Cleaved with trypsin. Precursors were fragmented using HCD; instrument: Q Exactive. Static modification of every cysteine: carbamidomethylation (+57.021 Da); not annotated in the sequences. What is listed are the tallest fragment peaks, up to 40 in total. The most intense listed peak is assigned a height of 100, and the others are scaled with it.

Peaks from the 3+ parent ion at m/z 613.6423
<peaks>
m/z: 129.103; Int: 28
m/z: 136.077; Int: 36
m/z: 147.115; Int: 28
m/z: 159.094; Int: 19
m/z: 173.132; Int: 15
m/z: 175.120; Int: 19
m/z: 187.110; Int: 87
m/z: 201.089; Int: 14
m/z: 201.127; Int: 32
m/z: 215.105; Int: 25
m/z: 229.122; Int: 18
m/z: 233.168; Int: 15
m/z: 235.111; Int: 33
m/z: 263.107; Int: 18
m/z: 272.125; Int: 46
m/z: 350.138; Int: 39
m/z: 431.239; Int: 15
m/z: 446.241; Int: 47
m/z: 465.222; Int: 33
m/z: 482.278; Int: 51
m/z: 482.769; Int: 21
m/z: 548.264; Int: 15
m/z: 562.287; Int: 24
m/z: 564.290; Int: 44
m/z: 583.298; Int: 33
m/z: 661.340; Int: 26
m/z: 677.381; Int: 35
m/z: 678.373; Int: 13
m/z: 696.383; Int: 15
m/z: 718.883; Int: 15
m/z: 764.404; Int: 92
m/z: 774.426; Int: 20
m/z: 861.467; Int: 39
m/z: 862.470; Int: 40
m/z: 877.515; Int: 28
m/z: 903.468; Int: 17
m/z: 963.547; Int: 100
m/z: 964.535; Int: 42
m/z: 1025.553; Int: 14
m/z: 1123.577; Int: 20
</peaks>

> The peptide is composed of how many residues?
17 residues.

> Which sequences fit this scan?
DVGMAELCPGLLHPSSR
Est. probability: 99%

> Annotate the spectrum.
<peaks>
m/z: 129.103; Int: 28 n/a
m/z: 136.077; Int: 36 n/a
m/z: 147.115; Int: 28 n/a
m/z: 159.094; Int: 19 n/a
m/z: 173.132; Int: 15 n/a
m/z: 175.120; Int: 19 y1
m/z: 187.110; Int: 87 a2
m/z: 201.089; Int: 14 n/a
m/z: 201.127; Int: 32 n/a
m/z: 215.105; Int: 25 b2
m/z: 229.122; Int: 18 n/a
m/z: 233.168; Int: 15 n/a
m/z: 235.111; Int: 33 n/a
m/z: 263.107; Int: 18 n/a
m/z: 272.125; Int: 46 b3
m/z: 350.138; Int: 39 n/a
m/z: 431.239; Int: 15 n/a
m/z: 446.241; Int: 47 y4
m/z: 465.222; Int: 33 n/a
m/z: 482.278; Int: 51 y9 2+
m/z: 482.769; Int: 21 n/a
m/z: 548.264; Int: 15 n/a
m/z: 562.287; Int: 24 y10 2+
m/z: 564.290; Int: 44 n/a
m/z: 583.298; Int: 33 y5
m/z: 661.340; Int: 26 n/a
m/z: 677.381; Int: 35 n/a
m/z: 678.373; Int: 13 y6-H2O
m/z: 696.383; Int: 15 y6
m/z: 718.883; Int: 15 y13 2+
m/z: 764.404; Int: 92 n/a
m/z: 774.426; Int: 20 n/a
m/z: 861.467; Int: 39 n/a
m/z: 862.470; Int: 40 n/a
m/z: 877.515; Int: 28 n/a
m/z: 903.468; Int: 17 n/a
m/z: 963.547; Int: 100 y9
m/z: 964.535; Int: 42 n/a
m/z: 1025.553; Int: 14 n/a
m/z: 1123.577; Int: 20 y10
</peaks>

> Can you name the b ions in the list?
b2 and b3.